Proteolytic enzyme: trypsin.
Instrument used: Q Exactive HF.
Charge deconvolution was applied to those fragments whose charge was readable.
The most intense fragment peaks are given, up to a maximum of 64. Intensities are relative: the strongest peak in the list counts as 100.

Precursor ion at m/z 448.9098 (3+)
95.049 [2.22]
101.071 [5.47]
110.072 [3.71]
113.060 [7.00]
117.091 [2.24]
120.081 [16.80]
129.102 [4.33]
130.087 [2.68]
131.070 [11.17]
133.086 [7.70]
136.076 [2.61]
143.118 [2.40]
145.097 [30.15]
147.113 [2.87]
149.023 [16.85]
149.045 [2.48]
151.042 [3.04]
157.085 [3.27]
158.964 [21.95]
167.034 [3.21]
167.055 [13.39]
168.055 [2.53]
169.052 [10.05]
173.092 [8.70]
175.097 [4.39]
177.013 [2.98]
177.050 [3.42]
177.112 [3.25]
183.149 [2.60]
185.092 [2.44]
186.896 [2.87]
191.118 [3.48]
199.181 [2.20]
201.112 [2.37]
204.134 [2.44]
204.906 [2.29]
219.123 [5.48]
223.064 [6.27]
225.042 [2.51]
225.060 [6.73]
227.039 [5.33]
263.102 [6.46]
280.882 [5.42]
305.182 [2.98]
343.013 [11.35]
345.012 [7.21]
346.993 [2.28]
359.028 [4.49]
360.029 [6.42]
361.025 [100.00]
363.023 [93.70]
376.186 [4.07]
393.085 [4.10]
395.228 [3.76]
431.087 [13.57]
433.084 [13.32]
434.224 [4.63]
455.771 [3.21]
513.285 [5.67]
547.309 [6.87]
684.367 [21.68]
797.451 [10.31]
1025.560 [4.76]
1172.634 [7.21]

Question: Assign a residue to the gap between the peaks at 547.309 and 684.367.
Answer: The two peaks differ by 137.058; this matches histidine (H), residue mass 137.059.

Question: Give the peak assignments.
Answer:
y1 +K: 147.113
y2 +G: 204.134
y3 +T: 305.182
y4 +E: 434.224
y5 +L: 547.309
y6 +H: 684.367
y7 +I: 797.451
y8++ +I: 455.771
y9 +D: 1025.560
y9++: 513.285
y10 +F: 1172.634
b2 +TA: 173.092
y1-H2O: 129.102
y1-NH3: 130.087
a2: 145.097
internal FDI: 376.186
immonium H: 110.072
immonium F: 120.081

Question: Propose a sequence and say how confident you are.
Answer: TAFDIIHLETGK [99%]

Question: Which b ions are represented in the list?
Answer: b2.

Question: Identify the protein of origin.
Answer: Small ribosomal subunit protein uS7 (rps7, A0A060HG35), residues 92 to 103.

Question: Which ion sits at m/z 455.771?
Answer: Peak m/z 455.771 -> y8++: the last 8 residues (IIHLETGK), charge 2+.

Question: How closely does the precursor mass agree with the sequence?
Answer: The mass error is -0.7 ppm, as the calculated m/z is 448.9101.